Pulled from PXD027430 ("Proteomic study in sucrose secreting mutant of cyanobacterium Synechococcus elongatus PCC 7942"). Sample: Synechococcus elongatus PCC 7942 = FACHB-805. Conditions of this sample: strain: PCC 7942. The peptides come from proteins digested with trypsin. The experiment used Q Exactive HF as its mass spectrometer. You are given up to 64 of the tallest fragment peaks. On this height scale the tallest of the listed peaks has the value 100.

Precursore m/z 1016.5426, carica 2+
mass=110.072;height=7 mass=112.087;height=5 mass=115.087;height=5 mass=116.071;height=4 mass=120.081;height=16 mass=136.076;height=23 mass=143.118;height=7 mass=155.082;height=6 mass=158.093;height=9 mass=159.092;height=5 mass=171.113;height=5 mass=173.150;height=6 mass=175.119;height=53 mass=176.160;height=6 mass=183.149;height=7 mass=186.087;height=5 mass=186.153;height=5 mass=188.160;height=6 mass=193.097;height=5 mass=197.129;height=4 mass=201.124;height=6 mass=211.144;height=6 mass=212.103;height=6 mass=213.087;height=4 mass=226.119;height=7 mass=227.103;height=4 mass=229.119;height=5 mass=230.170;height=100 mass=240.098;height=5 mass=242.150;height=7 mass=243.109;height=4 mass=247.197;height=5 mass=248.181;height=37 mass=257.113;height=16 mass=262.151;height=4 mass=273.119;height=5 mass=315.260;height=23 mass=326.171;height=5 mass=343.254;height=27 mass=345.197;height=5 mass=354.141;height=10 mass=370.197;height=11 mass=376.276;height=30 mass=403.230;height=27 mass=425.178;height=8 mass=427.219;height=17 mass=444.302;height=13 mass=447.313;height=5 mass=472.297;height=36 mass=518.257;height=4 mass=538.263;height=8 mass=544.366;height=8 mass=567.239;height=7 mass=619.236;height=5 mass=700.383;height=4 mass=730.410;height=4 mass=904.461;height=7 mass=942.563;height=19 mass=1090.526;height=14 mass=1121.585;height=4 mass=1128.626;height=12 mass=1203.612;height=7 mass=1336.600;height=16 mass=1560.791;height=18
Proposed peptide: (+229.16)-IEPGYDADLVLVDLDR
Probability: 0.99
Other contenders: nothing close
Calculated monoisotopic mass: 2031.0727 Da
Intensity explained: 54%
Bonds covered: 9 of 15
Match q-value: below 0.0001
Protein match: Dihydroorotase, multifunctional complex type (Synpcc7942_0488, Q31QZ9)
Organism: Synechococcus elongatus
Measured neutral mass: 2031.071 Da
Stretches of unproven order: P3-D6, A7-D8, L11-V12, L14-D15
Fragment assignments:
mass=110.072;height=7(?) mass=112.087;height=5(imm. R-NH3) mass=115.087;height=5(?) mass=116.071;height=4(?) mass=120.081;height=16(?) mass=136.076;height=23(imm. Y) mass=143.118;height=7(?) mass=155.082;height=6(?) mass=158.093;height=9(y_1-NH3) mass=159.092;height=5(?) mass=171.113;height=5(?) mass=173.150;height=6(?) mass=175.119;height=53(y_1) mass=176.160;height=6(?) mass=183.149;height=7(?) mass=186.087;height=5(?) mass=186.153;height=5(?) mass=188.160;height=6(?) mass=193.097;height=5(?) mass=197.129;height=4(?) mass=201.124;height=6(?) mass=211.144;height=6(?) mass=212.103;height=6(?) mass=213.087;height=4(?) mass=226.119;height=7(?) mass=227.103;height=4(?) mass=229.119;height=5(?) mass=230.170;height=100(whole tag) mass=240.098;height=5(?) mass=242.150;height=7(?) mass=243.109;height=4(?) mass=247.197;height=5(?) mass=248.181;height=37(?) mass=257.113;height=16(?) mass=262.151;height=4(?) mass=273.119;height=5(y_2-NH3) mass=315.260;height=23(a_1) mass=326.171;height=5(?) mass=343.254;height=27(b_1) mass=345.197;height=5(?) mass=354.141;height=10(?) mass=370.197;height=11(?) mass=376.276;height=30(?) mass=403.230;height=27(y_3) mass=425.178;height=8(?) mass=427.219;height=17(?) mass=444.302;height=13(a_2) mass=447.313;height=5(?) mass=472.297;height=36(b_2) mass=518.257;height=4(y_4) mass=538.263;height=8(?) mass=544.366;height=8(?) mass=567.239;height=7(?) mass=619.236;height=5(internal PGYDAD) mass=700.383;height=4(?) mass=730.410;height=4(y_6) mass=904.461;height=7(b_6) mass=942.563;height=19(y_8) mass=1090.526;height=14(b_8) mass=1121.585;height=4(?) mass=1128.626;height=12(y_10) mass=1203.612;height=7(b_9) mass=1336.600;height=16(?) mass=1560.791;height=18(y_14)